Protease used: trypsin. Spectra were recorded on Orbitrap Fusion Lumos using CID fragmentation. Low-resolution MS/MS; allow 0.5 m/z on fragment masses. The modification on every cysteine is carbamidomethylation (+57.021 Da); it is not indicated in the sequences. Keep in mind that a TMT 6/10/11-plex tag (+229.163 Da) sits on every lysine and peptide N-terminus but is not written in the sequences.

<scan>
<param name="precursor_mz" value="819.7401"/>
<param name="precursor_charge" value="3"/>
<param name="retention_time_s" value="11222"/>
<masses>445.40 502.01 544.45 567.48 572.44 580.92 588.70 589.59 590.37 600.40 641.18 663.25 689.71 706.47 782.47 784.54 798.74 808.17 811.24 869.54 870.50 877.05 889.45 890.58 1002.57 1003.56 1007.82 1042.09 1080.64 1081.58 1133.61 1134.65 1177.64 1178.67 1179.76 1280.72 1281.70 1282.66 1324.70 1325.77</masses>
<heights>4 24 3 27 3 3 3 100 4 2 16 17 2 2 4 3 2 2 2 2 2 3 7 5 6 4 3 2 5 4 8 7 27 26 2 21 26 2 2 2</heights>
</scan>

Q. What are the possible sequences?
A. CPLCELMFPPNYDQSK [99%]

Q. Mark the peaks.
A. 445.40: y2-H2O | 502.01: b6^2 | 567.48: b7^2 | 572.44: a3 | 589.59: y8^2 | 600.40: b3 | 641.18: b8^2 | 663.25: y9^2 | 706.47: y4 | 869.54: y5 | 889.45: b5 | 890.58: b5+i | 1002.57: b6 | 1003.56: b6+i | 1080.64: y7 | 1081.58: y7+i | 1133.61: b7 | 1134.65: b7+i | 1177.64: y8 | 1280.72: b8 | 1324.70: y9 | 1325.77: y9+i

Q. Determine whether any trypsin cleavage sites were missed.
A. Zero missed sites.

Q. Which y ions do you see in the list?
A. y4, y5, y7, y8 and y9.

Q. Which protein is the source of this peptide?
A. Tax1-binding protein 1 (TAX1BP1, Q86VP1), residues 730 to 745.

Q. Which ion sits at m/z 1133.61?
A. Identity of m/z 1133.61: b7 - the first 7 residues (CPLCELM), charge 1+.